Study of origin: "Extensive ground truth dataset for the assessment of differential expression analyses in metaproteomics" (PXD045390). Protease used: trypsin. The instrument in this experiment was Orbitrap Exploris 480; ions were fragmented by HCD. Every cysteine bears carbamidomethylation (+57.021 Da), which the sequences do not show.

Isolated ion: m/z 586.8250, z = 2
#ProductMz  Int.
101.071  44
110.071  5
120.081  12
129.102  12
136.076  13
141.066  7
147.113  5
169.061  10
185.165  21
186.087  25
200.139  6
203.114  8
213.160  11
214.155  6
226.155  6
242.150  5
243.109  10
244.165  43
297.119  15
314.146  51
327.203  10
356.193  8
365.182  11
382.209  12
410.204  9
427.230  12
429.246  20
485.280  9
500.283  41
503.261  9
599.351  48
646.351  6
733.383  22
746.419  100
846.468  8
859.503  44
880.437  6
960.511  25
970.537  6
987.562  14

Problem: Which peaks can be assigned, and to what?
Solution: 147.113: y1, 244.165: y2, 429.246: y4, 500.283: y5, 599.351: y6, 746.419: y7, 859.503: y8, 987.562: y9, 186.087: b2, 314.146: b3, 427.230: b4, 129.102: y1-H2O, 226.155: y2-H2O, 970.537: y9-NH3, 169.061: b2-NH3, 297.119: b3-NH3, 410.204: b4-NH3, 214.155: int. QL-CO, 242.150: int. QL, 243.109: int. NQ, 356.193: int. NQL, 503.261: int. NQLF, 101.071: immonium Q, 120.081: immonium F

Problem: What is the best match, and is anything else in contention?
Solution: ANQLFVAGQPK
Confidence in the match: high
Apparently also in the isolation window: IVNISSINGQK, charge 2, m/z 586.84; its peaks: 213.160: b2, 327.203: b3, 646.351: y6, 733.383: y7, 846.468: y8, 960.511: y9